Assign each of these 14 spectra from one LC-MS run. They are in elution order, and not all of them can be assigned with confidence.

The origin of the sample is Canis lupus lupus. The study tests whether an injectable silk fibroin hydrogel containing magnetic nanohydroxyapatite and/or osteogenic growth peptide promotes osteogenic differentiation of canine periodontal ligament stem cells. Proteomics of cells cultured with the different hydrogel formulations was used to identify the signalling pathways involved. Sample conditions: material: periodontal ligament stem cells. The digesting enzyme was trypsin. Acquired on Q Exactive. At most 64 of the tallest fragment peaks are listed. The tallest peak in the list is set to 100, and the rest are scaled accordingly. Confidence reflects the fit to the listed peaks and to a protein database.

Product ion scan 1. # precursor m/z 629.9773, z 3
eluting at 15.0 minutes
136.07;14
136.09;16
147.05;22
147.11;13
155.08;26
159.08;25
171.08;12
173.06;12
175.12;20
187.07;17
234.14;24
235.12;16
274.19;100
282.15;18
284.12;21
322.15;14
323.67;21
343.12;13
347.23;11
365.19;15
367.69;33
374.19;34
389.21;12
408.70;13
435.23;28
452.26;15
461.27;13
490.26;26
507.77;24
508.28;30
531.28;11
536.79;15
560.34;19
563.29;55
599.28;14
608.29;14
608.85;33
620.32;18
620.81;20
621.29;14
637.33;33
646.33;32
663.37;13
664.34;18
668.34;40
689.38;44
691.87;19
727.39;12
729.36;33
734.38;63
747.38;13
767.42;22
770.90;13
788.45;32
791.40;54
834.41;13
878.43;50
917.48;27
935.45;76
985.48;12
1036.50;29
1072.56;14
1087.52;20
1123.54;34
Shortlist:
  (+26)-HASLQTTSTGSGPFTDVR (likely)
Fragment matches: 136.09 -> a1, 155.08 -> int(GP), 159.08 -> int(AS), 175.12 -> y1, 235.12 -> b2, 274.19 -> y2, 282.15 -> b5(2+), 322.15 -> b3, 323.67 -> b6-H2O(2+), 367.69 -> y6(2+), 374.19 -> b7-H2O(2+), 389.21 -> y3, 435.23 -> b4, 490.26 -> y4, 563.29 -> b5, 637.33 -> y5, 646.33 -> b6-H2O, 664.34 -> b6, 734.38 -> y6, 747.38 -> b7-H2O, 791.40 -> y7, 834.41 -> b8-H2O, 878.43 -> y8, 935.45 -> y9, 1036.50 -> y10, 1123.54 -> y11

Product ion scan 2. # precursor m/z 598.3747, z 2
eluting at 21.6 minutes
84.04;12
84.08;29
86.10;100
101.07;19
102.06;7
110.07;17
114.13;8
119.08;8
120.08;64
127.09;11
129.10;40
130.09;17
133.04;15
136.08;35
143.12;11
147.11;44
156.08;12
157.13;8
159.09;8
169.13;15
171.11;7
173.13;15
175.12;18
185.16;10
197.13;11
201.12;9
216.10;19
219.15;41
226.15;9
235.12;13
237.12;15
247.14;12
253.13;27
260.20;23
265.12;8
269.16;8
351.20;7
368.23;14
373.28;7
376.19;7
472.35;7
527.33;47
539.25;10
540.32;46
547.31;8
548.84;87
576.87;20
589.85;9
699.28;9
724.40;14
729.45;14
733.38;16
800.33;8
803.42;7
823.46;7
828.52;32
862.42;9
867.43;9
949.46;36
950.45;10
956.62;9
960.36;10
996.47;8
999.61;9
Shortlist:
  VPK(carb)VQEVLLK (likely)
  (carb)-VPKVQEVLLK (long shot)
Fragment matches for the first candidate: 84.04 -> immonium E-H2O, 84.08 -> immonium K-NH3, 86.10 -> immonium L/I, 101.07 -> immonium Q, 102.06 -> immonium E, 129.10 -> y1-H2O, 130.09 -> y1-NH3, 147.11 -> y1, 169.13 -> a2, 197.13 -> b2, 260.20 -> y2, 351.20 -> b3-NH3, 368.23 -> b3, 373.28 -> y3, 472.35 -> y4, 540.32 -> y9-NH3(2+), 548.84 -> y9(2+), 589.85 -> parent-NH3(2+), 724.40 -> b6, 729.45 -> y6, 823.46 -> b7, 828.52 -> y7, 999.61 -> y8

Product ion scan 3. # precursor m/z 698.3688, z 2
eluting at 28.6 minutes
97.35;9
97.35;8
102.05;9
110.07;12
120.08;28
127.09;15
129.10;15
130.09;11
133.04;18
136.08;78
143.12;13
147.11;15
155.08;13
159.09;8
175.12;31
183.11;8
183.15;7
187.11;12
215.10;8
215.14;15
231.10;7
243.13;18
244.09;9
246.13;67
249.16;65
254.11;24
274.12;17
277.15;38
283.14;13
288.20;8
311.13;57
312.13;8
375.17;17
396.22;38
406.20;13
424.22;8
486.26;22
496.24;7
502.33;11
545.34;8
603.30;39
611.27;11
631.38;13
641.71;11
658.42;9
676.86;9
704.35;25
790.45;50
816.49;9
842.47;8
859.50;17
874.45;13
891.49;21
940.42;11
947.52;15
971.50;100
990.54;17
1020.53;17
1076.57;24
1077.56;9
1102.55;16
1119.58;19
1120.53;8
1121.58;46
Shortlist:
  YLEMGK(carb)ETLLR (very likely)
Fragment matches: 102.05 -> immonium E, 136.08 -> immonium Y, 175.12 -> y1, 249.16 -> a2, 277.15 -> b2, 288.20 -> y2, 406.20 -> b3, 502.33 -> y4, 631.38 -> y5, 842.47 -> y7-NH3, 859.50 -> y7, 990.54 -> y8, 1102.55 -> y9-NH3, 1119.58 -> y9

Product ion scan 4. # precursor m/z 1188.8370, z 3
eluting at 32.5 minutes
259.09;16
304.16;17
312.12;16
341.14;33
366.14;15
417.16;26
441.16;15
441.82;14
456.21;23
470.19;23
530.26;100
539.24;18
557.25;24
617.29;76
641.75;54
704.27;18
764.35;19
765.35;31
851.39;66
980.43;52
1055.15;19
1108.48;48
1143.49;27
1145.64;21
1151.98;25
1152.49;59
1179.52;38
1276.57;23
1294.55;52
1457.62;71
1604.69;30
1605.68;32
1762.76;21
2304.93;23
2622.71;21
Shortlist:
  SAEEEASPTEQTPQDEAGTFYDAQESFSPEER selected as M+2 (very likely)
Fragment matches: 259.09 -> int(EE), 304.16 -> y2, 341.14 -> int(PQD), 417.16 -> b4, 456.21 -> int(PTEQ), 470.19 -> int(PQDE), 530.26 -> y4, 557.25 -> int(PTEQT), 617.29 -> y5, 704.27 -> b7, 764.35 -> y6, 765.35 -> y6 isotope, 851.39 -> y7, 980.43 -> y8, 1108.48 -> y9, 1143.49 -> y20-NH3(2+), 1151.98 -> y20(2+), 1152.49 -> y20(2+) isotope, 1179.52 -> y10, 1294.55 -> y11, 1457.62 -> y12, 1604.69 -> y13, 1605.68 -> y13 isotope, 1762.76 -> y15

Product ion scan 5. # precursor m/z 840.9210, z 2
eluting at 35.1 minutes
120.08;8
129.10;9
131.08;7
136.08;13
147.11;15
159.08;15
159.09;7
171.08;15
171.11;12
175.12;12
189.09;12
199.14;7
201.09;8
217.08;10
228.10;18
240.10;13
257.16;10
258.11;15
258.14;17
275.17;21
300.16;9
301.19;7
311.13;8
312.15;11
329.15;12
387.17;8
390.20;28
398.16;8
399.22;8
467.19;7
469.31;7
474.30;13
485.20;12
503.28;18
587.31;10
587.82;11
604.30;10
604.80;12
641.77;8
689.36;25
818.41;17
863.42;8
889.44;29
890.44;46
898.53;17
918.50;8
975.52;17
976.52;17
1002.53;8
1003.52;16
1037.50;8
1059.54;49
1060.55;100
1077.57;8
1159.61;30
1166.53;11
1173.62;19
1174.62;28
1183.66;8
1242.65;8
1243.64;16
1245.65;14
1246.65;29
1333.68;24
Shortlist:
  ASSTSSVGIAEWLDQK selected as M+2 (near certain)
Fragment matches: 129.10 -> y1-H2O, 131.08 -> a2, 147.11 -> y1, 159.08 -> b2, 159.09 -> immonium W, 228.10 -> b3-H2O, 257.16 -> y2-H2O, 258.14 -> y2-NH3, 275.17 -> y2, 329.15 -> b4-H2O, 387.17 -> int(AEW), 390.20 -> y3, 503.28 -> y4, 689.36 -> y5, 818.41 -> y6, 889.44 -> y7, 890.44 -> y7 isotope, 1002.53 -> y8, 1003.52 -> y8 isotope, 1059.54 -> y9, 1060.55 -> y9 isotope, 1245.65 -> y11, 1246.65 -> y11 isotope

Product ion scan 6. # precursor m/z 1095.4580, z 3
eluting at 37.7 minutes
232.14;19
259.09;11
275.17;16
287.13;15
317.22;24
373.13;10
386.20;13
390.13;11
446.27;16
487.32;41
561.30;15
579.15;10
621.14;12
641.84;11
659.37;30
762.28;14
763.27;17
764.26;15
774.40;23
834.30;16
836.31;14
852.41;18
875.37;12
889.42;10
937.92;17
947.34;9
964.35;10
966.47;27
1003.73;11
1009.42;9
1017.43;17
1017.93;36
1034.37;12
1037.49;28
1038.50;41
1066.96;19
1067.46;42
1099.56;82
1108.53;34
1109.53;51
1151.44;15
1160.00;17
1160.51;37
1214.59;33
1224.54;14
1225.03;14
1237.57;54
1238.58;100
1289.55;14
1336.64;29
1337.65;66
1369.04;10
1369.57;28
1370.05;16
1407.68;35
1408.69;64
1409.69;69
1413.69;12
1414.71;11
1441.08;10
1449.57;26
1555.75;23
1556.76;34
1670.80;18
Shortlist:
  VTGQC(cam)C(cam)EEWVC(cam)DDDDAKDPLDDGDGLLGK selected as M+2 (very likely)
Fragment matches: 287.13 -> int(TGQ), 317.22 -> y3, 386.20 -> b4, 487.32 -> y5, 579.15 -> int(C(cam)C(cam)EE), 659.37 -> y7, 774.40 -> y8, 889.42 -> y9, 964.35 -> b8, 1017.43 -> y19(2+), 1017.93 -> y19(2+) isotope, 1066.96 -> y20(2+), 1067.46 -> y20(2+) isotope, 1099.56 -> y11, 1160.00 -> y21(2+), 1160.51 -> y21(2+) isotope, 1214.59 -> y12, 1369.04 -> y24(2+)

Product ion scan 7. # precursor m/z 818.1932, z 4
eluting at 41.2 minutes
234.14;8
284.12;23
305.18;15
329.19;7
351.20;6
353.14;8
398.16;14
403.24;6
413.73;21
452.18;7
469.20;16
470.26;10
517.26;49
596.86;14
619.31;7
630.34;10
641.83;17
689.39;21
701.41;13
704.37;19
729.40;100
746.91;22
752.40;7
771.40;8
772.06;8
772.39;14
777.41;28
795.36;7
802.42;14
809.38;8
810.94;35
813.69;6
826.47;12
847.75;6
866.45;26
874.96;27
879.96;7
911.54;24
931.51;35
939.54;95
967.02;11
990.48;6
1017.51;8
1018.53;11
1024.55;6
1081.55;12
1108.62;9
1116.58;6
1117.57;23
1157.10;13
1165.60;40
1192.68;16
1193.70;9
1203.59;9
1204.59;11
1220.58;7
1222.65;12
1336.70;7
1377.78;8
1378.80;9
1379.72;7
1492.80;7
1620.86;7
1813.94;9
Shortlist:
  TARPFGVPLPADNALQQN(deam)GQPLRPLVPDASK selected as M+1 (very likely)
Fragment matches: 234.14 -> y2, 284.12 -> int(PAD), 305.18 -> y3, 329.19 -> b3, 398.16 -> int(PADN), 413.73 -> b8(2+), 469.20 -> int(PADNA), 517.26 -> y5, 596.86 -> y11(2+), 630.34 -> b6, 689.39 -> y13(2+), 701.41 -> a7, 704.37 -> b14(2+), 729.40 -> b7, 746.91 -> y14(2+), 752.40 -> b15-NH3(2+), 777.41 -> y22(3+), 802.42 -> y15-NH3(2+), 810.94 -> y15(2+), 813.69 -> parent-NH3(4+), 866.45 -> y16-NH3(2+), 874.96 -> y16(2+), 879.96 -> b17-H2O(2+), 931.51 -> y17(2+), 939.54 -> b9, 967.02 -> y18(2+), 1081.55 -> y20(2+), 1157.10 -> y22-NH3(2+), 1165.60 -> y22(2+), 1222.65 -> b12, 1336.70 -> b13, 1377.78 -> y13, 1492.80 -> y14, 1620.86 -> y15

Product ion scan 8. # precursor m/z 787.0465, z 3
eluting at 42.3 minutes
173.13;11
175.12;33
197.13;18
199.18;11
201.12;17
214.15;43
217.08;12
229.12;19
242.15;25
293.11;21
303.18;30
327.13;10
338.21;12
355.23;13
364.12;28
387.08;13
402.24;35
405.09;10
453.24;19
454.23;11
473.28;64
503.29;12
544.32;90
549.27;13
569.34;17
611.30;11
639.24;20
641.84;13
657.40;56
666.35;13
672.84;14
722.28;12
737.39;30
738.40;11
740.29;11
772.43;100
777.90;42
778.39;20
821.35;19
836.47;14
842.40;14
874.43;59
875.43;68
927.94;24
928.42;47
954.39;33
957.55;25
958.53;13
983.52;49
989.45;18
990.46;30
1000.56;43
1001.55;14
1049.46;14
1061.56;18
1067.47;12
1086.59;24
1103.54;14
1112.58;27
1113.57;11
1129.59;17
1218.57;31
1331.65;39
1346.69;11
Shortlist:
  TDM(ox)FQTVDLYEGK(carb)DLAAVQR (very likely)
Fragment matches: 173.13 -> int(TV-CO), 175.12 -> y1, 201.12 -> int(TV), 217.08 -> b2, 229.12 -> int(DL), 242.15 -> int(AAV), 293.11 -> int(YE), 303.18 -> y2, 355.23 -> int(LAAV), 364.12 -> b3, 402.24 -> y3, 473.28 -> y4, 544.32 -> y5, 639.24 -> b5, 657.40 -> y6, 722.28 -> b6-H2O, 740.29 -> b6, 772.43 -> y7, 821.35 -> b7-H2O, 954.39 -> b8, 983.52 -> y9-NH3, 1000.56 -> y9, 1049.46 -> b9-H2O, 1067.47 -> b9, 1129.59 -> y10

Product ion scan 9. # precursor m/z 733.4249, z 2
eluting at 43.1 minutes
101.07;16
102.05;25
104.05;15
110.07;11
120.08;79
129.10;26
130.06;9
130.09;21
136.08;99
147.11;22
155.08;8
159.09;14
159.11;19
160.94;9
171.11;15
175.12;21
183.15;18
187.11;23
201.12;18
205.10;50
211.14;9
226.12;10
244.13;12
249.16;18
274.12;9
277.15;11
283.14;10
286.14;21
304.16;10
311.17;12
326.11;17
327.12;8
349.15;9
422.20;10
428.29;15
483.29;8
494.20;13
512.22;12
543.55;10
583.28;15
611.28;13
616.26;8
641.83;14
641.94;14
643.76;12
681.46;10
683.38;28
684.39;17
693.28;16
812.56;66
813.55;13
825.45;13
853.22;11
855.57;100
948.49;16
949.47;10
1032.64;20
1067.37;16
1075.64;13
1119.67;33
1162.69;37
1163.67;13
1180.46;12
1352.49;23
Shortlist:
  FGVSGYPTIK(carb)ILK (toss-up)
Fragment matches: 120.08 -> immonium F, 129.10 -> y1-H2O, 130.09 -> y1-NH3, 136.08 -> immonium Y, 147.11 -> y1, 205.10 -> b2, 226.12 -> int(GVS-H2O), 244.13 -> int(GVS), 304.16 -> b3, 428.29 -> y7(2+), 483.29 -> int(PTIK(carb)), 583.28 -> a6, 611.28 -> b6, 855.57 -> y7, 1075.64 -> y9, 1162.69 -> y10

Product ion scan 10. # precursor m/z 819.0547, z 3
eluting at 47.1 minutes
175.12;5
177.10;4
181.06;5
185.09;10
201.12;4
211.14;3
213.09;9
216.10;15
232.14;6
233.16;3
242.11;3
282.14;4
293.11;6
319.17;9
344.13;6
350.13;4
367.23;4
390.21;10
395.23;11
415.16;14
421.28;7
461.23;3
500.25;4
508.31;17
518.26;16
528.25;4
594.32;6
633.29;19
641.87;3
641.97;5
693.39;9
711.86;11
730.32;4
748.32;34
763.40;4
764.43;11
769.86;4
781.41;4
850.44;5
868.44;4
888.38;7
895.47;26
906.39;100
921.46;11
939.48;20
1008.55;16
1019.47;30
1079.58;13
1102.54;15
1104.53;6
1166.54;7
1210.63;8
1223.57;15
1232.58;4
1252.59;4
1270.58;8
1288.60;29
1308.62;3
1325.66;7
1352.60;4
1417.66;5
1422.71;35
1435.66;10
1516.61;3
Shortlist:
  SPPLIGSESAYEGFLSADDQASGR selected as M+1 (near certain)
Fragment matches: 175.12 -> y1, 185.09 -> b2, 201.12 -> int(LS), 211.14 -> int(PL), 216.10 -> int(ASG), 232.14 -> y2, 282.14 -> b3, 293.11 -> int(YE), 319.17 -> y3, 350.13 -> int(YEG), 367.23 -> a4, 390.21 -> y4, 395.23 -> b4, 421.28 -> int(PPLI), 508.31 -> b5, 518.26 -> y5, 633.29 -> y6, 748.32 -> y7, 763.40 -> b8-H2O, 781.41 -> b8, 850.44 -> b9-H2O, 868.44 -> b9, 888.38 -> y9-H2O, 906.39 -> y9, 921.46 -> b10-H2O, 939.48 -> b10, 1019.47 -> y10, 1102.54 -> b11, 1166.54 -> y11, 1223.57 -> y12, 1270.58 -> b13-H2O, 1288.60 -> b13, 1352.60 -> y13, 1417.66 -> b14-H2O, 1435.66 -> b14

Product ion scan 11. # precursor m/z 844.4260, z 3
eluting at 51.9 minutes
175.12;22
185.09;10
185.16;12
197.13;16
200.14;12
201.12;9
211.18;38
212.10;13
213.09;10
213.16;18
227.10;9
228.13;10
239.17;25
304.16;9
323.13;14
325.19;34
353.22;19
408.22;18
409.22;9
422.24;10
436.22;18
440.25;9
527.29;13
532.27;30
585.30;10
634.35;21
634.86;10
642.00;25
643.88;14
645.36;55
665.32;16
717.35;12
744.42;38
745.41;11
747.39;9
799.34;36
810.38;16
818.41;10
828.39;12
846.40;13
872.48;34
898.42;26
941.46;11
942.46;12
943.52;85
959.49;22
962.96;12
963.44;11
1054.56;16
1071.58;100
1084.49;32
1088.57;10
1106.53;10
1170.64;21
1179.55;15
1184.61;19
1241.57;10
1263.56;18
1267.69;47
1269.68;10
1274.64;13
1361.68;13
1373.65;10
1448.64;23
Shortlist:
  EPNIQTYLSGC(cam)PVQAQVLEVER selected as M+1 (near certain)
Fragment matches: 175.12 -> y1, 185.16 -> int(VL-CO), 197.13 -> int(PV), 200.14 -> int(NI-CO), 201.12 -> int(LS), 212.10 -> int(PN), 213.16 -> int(VL), 227.10 -> b2, 228.13 -> int(NI), 304.16 -> y2, 323.13 -> b3-H2O, 325.19 -> int(PNI), 436.22 -> b4-H2O, 527.29 -> y9-H2O(2+), 532.27 -> y4, 634.35 -> y11(2+), 645.36 -> y5, 665.32 -> b6-H2O, 744.42 -> y6, 828.39 -> b7-H2O, 846.40 -> b7, 872.48 -> y7, 941.46 -> b8-H2O, 942.46 -> b8-NH3, 943.52 -> y8, 959.49 -> b8, 1054.56 -> y9-NH3, 1071.58 -> y9, 1170.64 -> y10, 1263.56 -> b11, 1267.69 -> y11

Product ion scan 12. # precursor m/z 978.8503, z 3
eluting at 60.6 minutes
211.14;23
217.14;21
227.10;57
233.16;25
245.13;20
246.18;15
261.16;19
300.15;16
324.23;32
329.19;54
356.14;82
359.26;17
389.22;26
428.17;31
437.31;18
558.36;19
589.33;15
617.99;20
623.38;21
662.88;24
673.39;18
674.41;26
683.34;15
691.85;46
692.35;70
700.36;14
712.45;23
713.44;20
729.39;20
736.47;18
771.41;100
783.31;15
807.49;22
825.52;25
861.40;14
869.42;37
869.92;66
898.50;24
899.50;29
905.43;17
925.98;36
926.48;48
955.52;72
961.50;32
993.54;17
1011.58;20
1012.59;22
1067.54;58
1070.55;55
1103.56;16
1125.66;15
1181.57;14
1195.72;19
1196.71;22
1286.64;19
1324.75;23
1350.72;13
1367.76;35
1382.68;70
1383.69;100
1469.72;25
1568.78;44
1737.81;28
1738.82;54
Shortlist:
  FLQPLLIGELAPEEPSQDGPQDAQLVK selected as M+2 (near certain)
Fragment matches: 233.16 -> a2, 246.18 -> y2, 261.16 -> b2, 300.15 -> int(IGE), 324.23 -> int(PLL), 356.14 -> int(PEE), 359.26 -> y3, 389.22 -> b3, 428.17 -> int(PSQD), 437.31 -> int(PLLI), 558.36 -> y5, 623.38 -> int(PLLIGE), 673.39 -> y6, 683.34 -> y13-NH3(2+), 691.85 -> y13(2+), 692.35 -> y13(2+) isotope, 712.45 -> b6, 825.52 -> b7, 869.42 -> y16(2+), 869.92 -> y16(2+) isotope, 898.50 -> y8, 955.52 -> y9, 961.50 -> y18(2+), 1011.58 -> b9, 1012.59 -> b9 isotope, 1070.55 -> y10, 1181.57 -> y11-NH3, 1195.72 -> b11, 1382.68 -> y13, 1383.69 -> y13 isotope, 1737.81 -> y16, 1738.82 -> y16 isotope

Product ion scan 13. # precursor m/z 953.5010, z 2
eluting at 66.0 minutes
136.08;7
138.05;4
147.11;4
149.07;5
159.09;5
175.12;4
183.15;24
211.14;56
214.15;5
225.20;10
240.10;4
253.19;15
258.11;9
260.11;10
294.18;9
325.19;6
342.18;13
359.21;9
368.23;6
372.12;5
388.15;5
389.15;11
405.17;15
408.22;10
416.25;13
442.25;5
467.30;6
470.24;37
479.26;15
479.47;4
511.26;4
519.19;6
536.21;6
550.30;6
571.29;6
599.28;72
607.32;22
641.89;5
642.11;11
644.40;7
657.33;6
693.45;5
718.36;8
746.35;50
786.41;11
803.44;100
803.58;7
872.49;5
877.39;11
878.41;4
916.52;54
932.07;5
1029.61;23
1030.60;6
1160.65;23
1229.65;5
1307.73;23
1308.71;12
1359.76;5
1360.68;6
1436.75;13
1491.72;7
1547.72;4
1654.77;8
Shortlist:
  (+26)-LAMQEFMILPVGAANFK (very likely)
Fragment matches: 147.11 -> y1, 183.15 -> a2, 211.14 -> b2, 240.10 -> int(QE-H2O), 258.11 -> int(QE), 260.11 -> int(MQ), 294.18 -> y2, 325.19 -> int(PVGA), 342.18 -> b3, 389.15 -> int(MQE), 405.17 -> int(QEF), 408.22 -> y3, 442.25 -> a4, 470.24 -> b4, 479.26 -> y4, 536.21 -> int(MQEF), 550.30 -> y5, 571.29 -> a5, 599.28 -> b5, 607.32 -> y6, 718.36 -> a6, 746.35 -> b6, 786.41 -> y8-NH3, 803.44 -> y8, 877.39 -> b7, 916.52 -> y9, 1029.61 -> y10, 1160.65 -> y11, 1436.75 -> y13

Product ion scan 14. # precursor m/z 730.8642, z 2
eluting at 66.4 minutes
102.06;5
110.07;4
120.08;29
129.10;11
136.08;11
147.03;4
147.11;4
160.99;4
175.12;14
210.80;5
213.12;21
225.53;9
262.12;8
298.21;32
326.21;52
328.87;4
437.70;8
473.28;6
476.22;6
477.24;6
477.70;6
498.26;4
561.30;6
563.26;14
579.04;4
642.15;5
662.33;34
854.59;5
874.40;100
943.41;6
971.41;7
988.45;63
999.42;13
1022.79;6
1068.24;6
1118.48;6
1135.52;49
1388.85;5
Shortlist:
  (fo)-LALFNPDVSWDR (very likely)
Fragment matches: 120.08 -> immonium F, 175.12 -> y1, 213.12 -> b2, 262.12 -> int(FN), 298.21 -> a3, 326.21 -> b3, 437.70 -> y7(2+), 473.28 -> b4, 476.22 -> y3, 563.26 -> y4, 662.33 -> y5, 874.40 -> y7, 971.41 -> y8-NH3, 988.45 -> y8, 1118.48 -> y9-NH3, 1135.52 -> y9